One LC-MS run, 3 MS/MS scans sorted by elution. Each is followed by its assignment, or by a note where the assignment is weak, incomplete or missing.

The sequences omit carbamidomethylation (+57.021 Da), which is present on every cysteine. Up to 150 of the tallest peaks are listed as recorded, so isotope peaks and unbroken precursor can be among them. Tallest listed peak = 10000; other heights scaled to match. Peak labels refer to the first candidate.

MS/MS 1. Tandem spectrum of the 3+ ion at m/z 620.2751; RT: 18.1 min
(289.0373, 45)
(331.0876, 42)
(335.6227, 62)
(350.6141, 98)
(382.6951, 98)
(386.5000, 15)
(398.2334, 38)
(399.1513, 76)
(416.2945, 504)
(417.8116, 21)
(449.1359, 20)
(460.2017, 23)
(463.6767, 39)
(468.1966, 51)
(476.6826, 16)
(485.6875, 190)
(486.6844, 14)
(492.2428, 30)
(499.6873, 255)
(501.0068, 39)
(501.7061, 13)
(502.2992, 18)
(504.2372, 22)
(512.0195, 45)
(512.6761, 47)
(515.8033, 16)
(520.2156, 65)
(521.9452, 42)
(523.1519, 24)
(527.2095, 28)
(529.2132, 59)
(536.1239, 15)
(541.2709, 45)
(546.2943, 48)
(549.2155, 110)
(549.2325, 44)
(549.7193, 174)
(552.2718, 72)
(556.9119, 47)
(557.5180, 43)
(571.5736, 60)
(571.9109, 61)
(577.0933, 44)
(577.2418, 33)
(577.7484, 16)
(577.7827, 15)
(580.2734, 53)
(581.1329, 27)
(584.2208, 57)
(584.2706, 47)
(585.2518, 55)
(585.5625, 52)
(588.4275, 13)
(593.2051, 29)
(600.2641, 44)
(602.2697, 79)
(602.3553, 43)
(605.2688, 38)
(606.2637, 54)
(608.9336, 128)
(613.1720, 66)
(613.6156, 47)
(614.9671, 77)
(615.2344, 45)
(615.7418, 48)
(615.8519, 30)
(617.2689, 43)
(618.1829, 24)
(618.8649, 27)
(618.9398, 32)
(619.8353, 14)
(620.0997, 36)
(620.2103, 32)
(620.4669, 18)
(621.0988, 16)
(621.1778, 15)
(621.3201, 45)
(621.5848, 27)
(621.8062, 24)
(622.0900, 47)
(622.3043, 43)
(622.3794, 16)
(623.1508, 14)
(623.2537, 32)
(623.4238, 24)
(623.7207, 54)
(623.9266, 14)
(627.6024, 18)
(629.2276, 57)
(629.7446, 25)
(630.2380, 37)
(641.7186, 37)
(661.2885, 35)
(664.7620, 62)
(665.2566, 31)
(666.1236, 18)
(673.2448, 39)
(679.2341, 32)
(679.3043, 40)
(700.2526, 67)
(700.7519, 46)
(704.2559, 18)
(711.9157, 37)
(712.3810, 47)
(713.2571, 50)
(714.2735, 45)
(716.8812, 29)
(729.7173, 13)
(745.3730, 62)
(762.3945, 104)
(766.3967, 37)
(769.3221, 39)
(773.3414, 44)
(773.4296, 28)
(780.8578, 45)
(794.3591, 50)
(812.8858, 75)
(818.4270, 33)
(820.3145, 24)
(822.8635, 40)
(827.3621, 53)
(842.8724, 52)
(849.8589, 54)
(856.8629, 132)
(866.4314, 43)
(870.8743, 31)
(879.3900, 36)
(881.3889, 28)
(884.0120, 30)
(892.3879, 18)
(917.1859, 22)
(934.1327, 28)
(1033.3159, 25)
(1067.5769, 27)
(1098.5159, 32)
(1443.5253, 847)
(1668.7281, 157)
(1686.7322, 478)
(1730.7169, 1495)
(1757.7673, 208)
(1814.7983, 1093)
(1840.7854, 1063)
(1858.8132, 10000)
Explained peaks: {"416.29": "y3", "602.36": "y5", "762.39": "y6", "856.86": "b15(2+)", "870.87": "y15-NH3(2+)", "879.39": "y15(2+)", "1443.53": "b13", "1668.73": "y14-H2O", "1686.73": "y14", "1757.77": "y15", "1858.81": "precursor"}
Possible sequences:
* TATTEQAQEVCADIRK with a calcium ion in place of two protons (+37.947 Da); the site is not settled | possible
Measured neutral mass: 1857.803 Da

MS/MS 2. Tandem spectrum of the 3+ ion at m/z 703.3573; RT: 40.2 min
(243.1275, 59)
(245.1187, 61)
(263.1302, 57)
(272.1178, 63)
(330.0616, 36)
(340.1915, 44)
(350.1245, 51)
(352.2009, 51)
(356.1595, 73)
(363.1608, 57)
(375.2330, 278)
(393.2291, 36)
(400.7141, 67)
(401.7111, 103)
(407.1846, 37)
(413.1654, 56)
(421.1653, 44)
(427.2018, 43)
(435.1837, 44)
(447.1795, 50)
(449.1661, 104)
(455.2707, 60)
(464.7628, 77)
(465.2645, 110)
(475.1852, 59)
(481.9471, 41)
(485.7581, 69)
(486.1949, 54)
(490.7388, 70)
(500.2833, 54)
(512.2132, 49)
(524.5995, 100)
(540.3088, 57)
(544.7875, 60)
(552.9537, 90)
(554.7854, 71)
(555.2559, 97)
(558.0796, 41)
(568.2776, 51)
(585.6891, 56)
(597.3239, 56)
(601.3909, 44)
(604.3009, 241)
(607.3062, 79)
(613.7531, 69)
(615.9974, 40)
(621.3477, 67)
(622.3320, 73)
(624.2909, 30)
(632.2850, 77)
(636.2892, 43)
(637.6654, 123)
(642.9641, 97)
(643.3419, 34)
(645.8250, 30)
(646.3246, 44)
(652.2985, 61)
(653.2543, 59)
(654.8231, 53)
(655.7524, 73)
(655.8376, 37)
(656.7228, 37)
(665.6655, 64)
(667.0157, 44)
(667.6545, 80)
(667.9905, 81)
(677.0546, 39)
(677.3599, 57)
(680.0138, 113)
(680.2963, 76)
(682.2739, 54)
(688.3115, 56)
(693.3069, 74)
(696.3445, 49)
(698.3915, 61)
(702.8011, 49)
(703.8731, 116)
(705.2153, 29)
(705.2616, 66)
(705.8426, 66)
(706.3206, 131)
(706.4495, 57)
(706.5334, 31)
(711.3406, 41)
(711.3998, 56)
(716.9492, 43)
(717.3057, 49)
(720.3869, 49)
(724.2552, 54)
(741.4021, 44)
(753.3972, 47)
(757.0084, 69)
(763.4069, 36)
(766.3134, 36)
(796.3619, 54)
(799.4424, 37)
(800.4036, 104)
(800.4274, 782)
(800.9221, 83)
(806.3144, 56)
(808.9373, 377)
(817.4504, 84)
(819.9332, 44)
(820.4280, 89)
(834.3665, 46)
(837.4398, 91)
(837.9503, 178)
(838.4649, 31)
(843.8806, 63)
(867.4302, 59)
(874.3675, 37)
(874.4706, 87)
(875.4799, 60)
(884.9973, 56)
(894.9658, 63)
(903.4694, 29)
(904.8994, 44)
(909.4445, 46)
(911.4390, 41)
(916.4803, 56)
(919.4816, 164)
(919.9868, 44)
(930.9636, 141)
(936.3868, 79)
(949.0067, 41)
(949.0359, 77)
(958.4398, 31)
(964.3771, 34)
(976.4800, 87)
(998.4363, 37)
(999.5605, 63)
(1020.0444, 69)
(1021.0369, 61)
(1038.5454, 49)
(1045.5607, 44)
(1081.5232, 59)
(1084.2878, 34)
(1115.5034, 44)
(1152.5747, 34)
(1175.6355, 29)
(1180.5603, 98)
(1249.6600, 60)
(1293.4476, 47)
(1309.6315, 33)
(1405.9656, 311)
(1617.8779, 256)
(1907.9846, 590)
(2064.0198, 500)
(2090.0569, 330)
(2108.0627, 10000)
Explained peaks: no ion series assigned
Possible sequences: none found
Measured neutral mass: 2107.050 Da

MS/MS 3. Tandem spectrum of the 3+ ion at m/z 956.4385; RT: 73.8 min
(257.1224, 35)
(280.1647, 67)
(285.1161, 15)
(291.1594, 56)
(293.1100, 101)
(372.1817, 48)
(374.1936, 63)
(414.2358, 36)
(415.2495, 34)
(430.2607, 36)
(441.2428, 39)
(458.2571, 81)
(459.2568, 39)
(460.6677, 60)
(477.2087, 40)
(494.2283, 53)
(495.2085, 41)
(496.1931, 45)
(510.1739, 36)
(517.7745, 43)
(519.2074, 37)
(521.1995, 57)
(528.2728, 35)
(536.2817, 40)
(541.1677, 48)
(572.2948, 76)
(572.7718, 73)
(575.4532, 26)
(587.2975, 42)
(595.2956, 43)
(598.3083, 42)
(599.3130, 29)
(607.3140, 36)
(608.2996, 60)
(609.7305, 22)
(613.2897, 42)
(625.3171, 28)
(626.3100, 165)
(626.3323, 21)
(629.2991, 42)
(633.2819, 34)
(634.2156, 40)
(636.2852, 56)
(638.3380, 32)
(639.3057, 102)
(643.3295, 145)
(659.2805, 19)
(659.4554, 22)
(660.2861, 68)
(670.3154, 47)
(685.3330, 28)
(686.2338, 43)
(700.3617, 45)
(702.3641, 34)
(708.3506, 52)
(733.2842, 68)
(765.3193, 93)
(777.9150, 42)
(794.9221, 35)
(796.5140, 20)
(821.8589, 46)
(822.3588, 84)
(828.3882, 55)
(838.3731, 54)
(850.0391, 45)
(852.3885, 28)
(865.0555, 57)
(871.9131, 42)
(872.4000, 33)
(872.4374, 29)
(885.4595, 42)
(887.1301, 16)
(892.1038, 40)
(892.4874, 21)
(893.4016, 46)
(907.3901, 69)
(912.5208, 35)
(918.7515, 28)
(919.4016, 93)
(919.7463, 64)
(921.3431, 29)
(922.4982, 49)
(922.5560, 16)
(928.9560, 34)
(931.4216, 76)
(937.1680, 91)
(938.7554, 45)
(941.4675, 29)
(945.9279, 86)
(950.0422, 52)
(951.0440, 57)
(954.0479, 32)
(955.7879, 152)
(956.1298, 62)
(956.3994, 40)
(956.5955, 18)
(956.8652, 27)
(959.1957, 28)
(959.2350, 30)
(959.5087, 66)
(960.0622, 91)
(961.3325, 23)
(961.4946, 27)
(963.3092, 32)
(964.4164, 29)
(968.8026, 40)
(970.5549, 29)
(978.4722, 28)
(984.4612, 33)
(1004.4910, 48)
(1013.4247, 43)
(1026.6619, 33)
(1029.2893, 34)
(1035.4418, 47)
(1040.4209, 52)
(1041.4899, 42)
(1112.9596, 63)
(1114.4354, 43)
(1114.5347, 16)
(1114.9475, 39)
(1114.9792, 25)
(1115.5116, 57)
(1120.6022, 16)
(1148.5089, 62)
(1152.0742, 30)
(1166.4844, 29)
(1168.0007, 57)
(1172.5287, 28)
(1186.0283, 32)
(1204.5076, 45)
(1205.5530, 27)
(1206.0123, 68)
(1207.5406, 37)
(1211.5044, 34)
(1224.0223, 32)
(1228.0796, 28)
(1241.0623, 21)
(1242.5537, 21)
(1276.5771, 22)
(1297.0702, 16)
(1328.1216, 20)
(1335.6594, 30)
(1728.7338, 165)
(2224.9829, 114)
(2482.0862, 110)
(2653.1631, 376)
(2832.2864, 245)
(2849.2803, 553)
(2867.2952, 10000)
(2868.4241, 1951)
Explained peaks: {"458.26": "b5", "459.26": "b5 iso1", "572.29": "b6", "613.29": "y10(2+)", "626.31": "b7-NH3", "639.31": "y5", "643.33": "b7", "700.36": "b8", "918.75": "y25(3+)", "1013.42": "y8", "1148.51": "y20(2+)", "1204.51": "b12", "1205.55": "y21(2+)", "1241.06": "y22(2+)", "1276.58": "y23(2+)", "2224.98": "y19", "2653.16": "y24"}
Possible sequences:
* LTTAANAGDYSTLPDIVLMQDNSYQK, carrying a potassium ion in place of a proton (+37.956 Da) at an undetermined site | possible
Measured neutral mass: 2866.294 Da

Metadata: Digestion protease: trypsin.